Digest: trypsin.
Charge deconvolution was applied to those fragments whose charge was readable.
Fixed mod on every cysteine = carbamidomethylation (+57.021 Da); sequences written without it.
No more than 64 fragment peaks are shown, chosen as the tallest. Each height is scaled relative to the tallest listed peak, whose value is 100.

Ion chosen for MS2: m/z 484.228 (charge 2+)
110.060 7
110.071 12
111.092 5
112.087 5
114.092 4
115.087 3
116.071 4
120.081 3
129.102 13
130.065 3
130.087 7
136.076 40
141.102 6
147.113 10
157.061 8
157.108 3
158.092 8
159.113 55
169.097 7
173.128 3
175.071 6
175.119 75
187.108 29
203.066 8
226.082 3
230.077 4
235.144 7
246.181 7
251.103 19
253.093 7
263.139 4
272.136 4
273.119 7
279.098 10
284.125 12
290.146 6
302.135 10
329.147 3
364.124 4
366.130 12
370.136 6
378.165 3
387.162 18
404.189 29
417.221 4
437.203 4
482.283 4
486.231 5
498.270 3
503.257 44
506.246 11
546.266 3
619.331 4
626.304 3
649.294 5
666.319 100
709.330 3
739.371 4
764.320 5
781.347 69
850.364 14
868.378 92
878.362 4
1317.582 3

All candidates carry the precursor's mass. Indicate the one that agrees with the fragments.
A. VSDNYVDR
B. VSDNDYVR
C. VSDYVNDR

It's C: VSDYVNDR.

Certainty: 0.99
Peak identities: y1 175.119; y2 290.146; y3 404.189; y4 503.257; y5 666.319; y6 781.347; y7 868.378; b2 187.108; b3 302.135; y1-H2O 157.108; y1-NH3 158.092; y2-H2O 272.136; y2-NH3 273.119; y3-NH3 387.162; y4-NH3 486.231; y5-NH3 649.294; y6-NH3 764.320; y7-H2O 850.364; b2-H2O 169.097; b3-H2O 284.125; a2 159.113; internal SD-CO 175.071; internal SD 203.066; internal ND 230.077; internal YV-CO 235.144; internal DY-CO 251.103; internal YV 263.139; internal DY 279.098; internal VND 329.147; internal SDY 366.130; internal DYV 378.165; imm(R-NH3) 112.087; imm(Y) 136.076